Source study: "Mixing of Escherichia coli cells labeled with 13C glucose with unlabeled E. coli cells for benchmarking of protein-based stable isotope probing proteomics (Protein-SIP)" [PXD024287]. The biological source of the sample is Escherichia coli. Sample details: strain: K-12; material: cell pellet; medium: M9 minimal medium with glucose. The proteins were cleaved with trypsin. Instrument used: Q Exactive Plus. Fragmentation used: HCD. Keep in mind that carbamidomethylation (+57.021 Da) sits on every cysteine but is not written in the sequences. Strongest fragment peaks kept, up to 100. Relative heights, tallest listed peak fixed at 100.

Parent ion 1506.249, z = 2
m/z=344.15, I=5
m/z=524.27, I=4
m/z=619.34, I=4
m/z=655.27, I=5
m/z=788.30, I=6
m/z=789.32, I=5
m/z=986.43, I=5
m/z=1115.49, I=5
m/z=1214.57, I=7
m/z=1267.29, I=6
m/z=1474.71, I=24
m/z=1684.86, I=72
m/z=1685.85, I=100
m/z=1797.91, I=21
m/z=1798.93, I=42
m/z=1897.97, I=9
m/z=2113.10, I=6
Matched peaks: 655.27 [b5-H2O]; 788.30 [b6]; 1115.49 [b9]; 1214.57 [b10]; 1474.71 [y13]; 1684.86 [y15]; 1797.91 [y16]
Top candidate: EWEDLDIDVVIPIPETSCDIALEIAR
Conf.: low